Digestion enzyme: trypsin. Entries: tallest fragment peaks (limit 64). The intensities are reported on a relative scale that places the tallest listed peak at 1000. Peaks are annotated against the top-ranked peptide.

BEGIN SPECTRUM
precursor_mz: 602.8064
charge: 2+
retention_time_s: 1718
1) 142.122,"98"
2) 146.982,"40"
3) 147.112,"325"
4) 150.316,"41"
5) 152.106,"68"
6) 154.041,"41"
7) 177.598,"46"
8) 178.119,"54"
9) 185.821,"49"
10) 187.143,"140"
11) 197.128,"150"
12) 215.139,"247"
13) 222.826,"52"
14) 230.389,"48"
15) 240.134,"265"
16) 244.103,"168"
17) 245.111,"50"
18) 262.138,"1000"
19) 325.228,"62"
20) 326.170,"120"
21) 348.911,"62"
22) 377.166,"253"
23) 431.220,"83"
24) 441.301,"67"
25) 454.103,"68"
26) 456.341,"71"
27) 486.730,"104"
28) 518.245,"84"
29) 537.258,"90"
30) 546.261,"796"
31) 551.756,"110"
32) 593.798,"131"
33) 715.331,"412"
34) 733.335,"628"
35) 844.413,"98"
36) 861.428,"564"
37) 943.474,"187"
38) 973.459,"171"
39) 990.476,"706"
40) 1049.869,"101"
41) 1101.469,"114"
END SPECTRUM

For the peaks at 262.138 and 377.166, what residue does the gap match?
Observed 115.028, residue mass 115.027, matched to aspartate (D).

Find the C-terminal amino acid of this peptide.
K, that is, lysine.

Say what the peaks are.
m/z 147.11: y1
m/z 187.14: a2
m/z 197.13: b2-H2O
m/z 215.14: b2
m/z 245.11: y2-NH3
m/z 262.14: y2
m/z 326.17: b3-H2O
m/z 377.17: y3
m/z 431.22: y7++
m/z 486.73: y8-H2O++
m/z 537.26: y9-H2O++
m/z 546.26: y9++
m/z 593.80: p-H2O++
m/z 715.33: y6-H2O
m/z 733.34: y6
m/z 844.41: y7-NH3
m/z 861.43: y7
m/z 943.47: b8
m/z 973.46: y8-NH3
m/z 990.48: y8

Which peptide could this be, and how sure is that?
{"LTEKENLDDK": "99%"}

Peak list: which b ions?
b2 and b8.

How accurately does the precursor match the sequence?
A theoretical m/z of 602.8064 puts the error at 0.0 ppm.

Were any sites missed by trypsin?
The count is 1, after K4.

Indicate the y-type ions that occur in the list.
y1, y2, y3, y6, y7, y8 and y9.